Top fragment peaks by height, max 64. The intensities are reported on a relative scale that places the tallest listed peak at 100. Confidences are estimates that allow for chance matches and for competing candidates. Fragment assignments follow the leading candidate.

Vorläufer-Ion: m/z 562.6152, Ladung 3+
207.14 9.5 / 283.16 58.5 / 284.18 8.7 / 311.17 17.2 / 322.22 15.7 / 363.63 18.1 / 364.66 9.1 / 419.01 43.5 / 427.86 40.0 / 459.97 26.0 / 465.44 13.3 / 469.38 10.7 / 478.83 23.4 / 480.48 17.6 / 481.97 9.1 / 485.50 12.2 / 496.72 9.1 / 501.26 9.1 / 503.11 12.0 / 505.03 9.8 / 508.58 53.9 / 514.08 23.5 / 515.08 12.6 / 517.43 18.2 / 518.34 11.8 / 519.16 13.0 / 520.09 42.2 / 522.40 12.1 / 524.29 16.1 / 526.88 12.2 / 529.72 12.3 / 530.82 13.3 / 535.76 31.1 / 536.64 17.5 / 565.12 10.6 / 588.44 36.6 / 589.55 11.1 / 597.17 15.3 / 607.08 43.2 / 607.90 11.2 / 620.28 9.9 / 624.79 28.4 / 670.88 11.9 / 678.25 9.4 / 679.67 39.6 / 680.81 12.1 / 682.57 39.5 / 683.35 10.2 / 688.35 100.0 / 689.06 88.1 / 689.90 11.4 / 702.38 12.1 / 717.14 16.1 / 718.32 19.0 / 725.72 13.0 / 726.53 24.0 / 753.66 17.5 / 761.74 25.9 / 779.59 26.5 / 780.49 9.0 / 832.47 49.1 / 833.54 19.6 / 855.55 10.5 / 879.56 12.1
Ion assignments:
517.43 → y4
588.44 → y5 +A
363.63 → y6++ +H
427.86 → y7++ +E
485.50 → y8++ +D
607.08 → y10++ +KD
688.35 → y11++ +Y
508.58 → y12+++ +F
311.17 → b2 +YF
832.47 → b6
283.16 → a2
589.55 → y5 M+1
833.54 → b6 M+1
Call: YFYKDDEHAIRTK (confidence 0.99)
Modified residues: none
Elemental formula: C77H112N20O23
Precursor error: +1.7 ppm
Explained intensity: 34%
Bonds covered: 8 of 12
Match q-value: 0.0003
Observed mass: 1684.824 Da

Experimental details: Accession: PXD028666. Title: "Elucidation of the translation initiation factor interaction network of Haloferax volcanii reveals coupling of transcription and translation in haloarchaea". Source organism: Haloferax volcanii. The sample: material: cytoplasmic extract, nickel affinity eluate; extract: His6-tag co-affinity isolation, tryptic digest. Enzymatic digestion was performed using trypsin. Spectra were acquired by CID fragmentation; the instrument was LTQ Orbitrap Velos. Low-resolution MS/MS; allow 0.5 m/z on fragment masses.